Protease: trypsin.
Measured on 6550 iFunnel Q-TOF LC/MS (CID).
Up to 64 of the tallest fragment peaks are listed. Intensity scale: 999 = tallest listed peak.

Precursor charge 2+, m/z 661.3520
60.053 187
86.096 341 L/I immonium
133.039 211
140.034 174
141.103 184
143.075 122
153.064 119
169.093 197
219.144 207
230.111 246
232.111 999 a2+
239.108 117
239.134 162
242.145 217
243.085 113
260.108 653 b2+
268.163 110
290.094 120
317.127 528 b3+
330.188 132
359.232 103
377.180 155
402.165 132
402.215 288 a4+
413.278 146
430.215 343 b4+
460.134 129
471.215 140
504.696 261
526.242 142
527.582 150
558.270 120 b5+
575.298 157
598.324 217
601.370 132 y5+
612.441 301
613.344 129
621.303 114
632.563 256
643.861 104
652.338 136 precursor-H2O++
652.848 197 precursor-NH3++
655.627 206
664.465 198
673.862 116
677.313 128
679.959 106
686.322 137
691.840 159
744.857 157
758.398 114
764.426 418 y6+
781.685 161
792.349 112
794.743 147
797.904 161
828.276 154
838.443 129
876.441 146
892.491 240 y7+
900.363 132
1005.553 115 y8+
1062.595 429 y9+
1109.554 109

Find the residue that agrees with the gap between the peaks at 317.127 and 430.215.
For a gap of 113.088, the match is leucine or isoleucine (L/I), with residue mass 113.084.

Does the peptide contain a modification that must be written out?
Yes, it bears carbamidomethylation on C1.

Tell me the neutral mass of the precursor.
It comes to 1320.689 Da, via (m/z − 1.00728) × 2.

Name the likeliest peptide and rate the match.
C[Carbamidomethyl]VGLQYLEAIR
How sure: 99%

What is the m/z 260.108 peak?
Peak at m/z 260.108, assigned b2+: the first 2 residues (CV), charge 1+.

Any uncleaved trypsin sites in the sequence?
Zero.

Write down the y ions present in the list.
y5, y6, y7, y8 and y9.

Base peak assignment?
You are looking at a2+ at m/z 232.111, which corresponds to the first 2 residues (CV), charge 1+, minus CO.